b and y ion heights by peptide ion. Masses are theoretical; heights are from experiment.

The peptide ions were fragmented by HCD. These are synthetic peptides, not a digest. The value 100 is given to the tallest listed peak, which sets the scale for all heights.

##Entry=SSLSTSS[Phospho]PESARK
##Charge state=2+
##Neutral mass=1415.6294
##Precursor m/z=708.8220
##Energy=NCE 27
m/z RA Annotation
147.113 7 y1
175.071 10 b2
288.155 13 b3
303.214 5 y2
374.251 9 y3
375.187 18 b4
461.283 21 y4
476.235 7 b5
521.732 9 y9++
565.248 45 y10++
590.326 4 y5
621.790 36 y11++
665.306 17 y12++
687.378 100 y6
854.377 17 y7
941.409 37 y8
956.361 5 b9
1042.456 34 y9
1129.489 41 y10
1242.573 4 y11
1270.531 7 b12
//

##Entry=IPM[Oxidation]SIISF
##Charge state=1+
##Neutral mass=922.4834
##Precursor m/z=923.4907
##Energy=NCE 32
m/z RA Annotation
166.086 14 y1
358.180 15 b3
445.212 100 b4
558.296 94 b5
671.380 13 b6
810.407 22 y7
//

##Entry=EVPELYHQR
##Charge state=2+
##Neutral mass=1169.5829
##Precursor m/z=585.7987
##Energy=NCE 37
m/z RA Annotation
175.119 55 y1
229.118 9 b2
302.154 4 y4++
303.178 15 y2
358.696 10 y5++
423.217 20 y6++
440.236 37 y3
471.743 55 y7++
603.300 59 y4
716.384 86 y5
845.426 69 y6
942.479 100 y7
//

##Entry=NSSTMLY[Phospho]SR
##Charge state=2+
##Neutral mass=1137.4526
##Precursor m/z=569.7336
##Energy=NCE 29
m/z RA Annotation
175.119 12 y1
202.082 56 b2
262.151 12 y2
289.114 5 b3
375.156 7 y5++
425.680 5 y6++
505.181 53 y3
521.202 1 b5
618.265 100 y4
749.305 98 y5
850.353 86 y6
937.385 91 y7
1024.417 9 y8
//

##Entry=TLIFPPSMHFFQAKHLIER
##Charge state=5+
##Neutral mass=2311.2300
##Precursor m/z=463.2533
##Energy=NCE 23
m/z RA Annotation
175.119 1 y1
215.139 24 b2
328.223 8 b3
334.198 6 y5++
417.246 2 y3
475.292 4 b4
475.930 3 y11+++
530.330 3 y4
548.621 9 y13+++
549.290 3 b14+++
571.327 3 y9++
572.344 1 b5
580.972 55 y14+++
613.323 100 y15+++
644.862 4 y10++
662.345 5 y16+++
667.389 4 y5
713.391 3 y11++
822.427 2 y13++
870.954 5 y14++
//

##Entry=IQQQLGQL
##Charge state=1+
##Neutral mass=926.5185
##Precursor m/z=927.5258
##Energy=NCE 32
m/z RA Annotation
242.150 99 b2
260.160 10 y2
317.182 11 y3
370.208 100 b3
430.266 9 y4
498.267 78 b4
558.325 11 y5
611.351 36 b5
668.373 45 b6
686.383 9 y6
796.431 11 b7
//

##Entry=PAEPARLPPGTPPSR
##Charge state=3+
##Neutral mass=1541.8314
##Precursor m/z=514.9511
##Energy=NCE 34
m/z RA Annotation
169.097 32 b2
175.119 8 y1
228.632 5 y4++
298.140 15 b3
311.669 4 b6++
356.193 2 y7++
359.204 4 y3
368.211 5 b7++
404.719 6 y8++
416.737 4 b8++
456.257 15 y4
539.312 2 y10++
544.298 1 b11++
557.304 2 y5
574.830 3 y11++
622.331 3 b6
623.357 100 y12++
687.878 42 y13++
711.378 12 y7
723.397 64 y14++
735.415 5 b7
808.431 8 y8
921.515 2 y9
//